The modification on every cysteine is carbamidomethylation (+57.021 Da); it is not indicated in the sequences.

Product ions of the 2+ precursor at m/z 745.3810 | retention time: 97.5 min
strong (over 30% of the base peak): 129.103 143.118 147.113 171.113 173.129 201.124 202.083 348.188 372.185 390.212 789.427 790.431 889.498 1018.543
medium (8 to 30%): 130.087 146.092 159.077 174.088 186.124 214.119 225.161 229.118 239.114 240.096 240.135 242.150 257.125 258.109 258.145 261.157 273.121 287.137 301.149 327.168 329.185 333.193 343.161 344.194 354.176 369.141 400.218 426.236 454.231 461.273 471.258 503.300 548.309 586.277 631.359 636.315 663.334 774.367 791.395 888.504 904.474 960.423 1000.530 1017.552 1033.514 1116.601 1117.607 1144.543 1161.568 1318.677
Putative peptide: SLQQELQDSISNK (99%)
Molecular formula: C61H104N18O25 | Monoisotopic mass: 1488.7420 Da | Precursor error: +3.7 ppm | Bonds covered: 11 of 12 | Protein match: Myosin-11 (nmy-1, Q20641) | Residues: 1505-1517 | Taxon: Caenorhabditis elegans | Precursor neutral mass: 1488.747 Da | Order taken from the database: S1-L2
Peaks accounted for: {"147.113": "y1", "261.157": "y2", "348.188": "y3", "461.273": "y4", "548.309": "y5", "663.334": "y6", "791.395": "y7", "904.474": "y8", "1033.514": "y9", "1161.568": "y10", "201.124": "b2", "329.185": "b3", "586.277": "b5", "129.103": "y1-H2O", "130.087": "y1-NH3", "774.367": "y7-NH3", "1144.543": "y10-NH3", "636.315": "y11-H2O^2", "173.129": "a2"}
Apparently also in the isolation window: VASNVEVGTQLGWK (2+), giving b2 171.113, b3 258.145, y2 333.193, y3 390.212, b5 471.258, y4 503.300, y5 631.359, y7 789.427, y10 1116.601

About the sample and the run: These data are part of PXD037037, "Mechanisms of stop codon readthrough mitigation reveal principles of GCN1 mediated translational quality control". The study covers Caenorhabditis elegans and Homo sapiens. The proteins were cleaved with trypsin. Instrument = Q Exactive HF; fragmentation = HCD.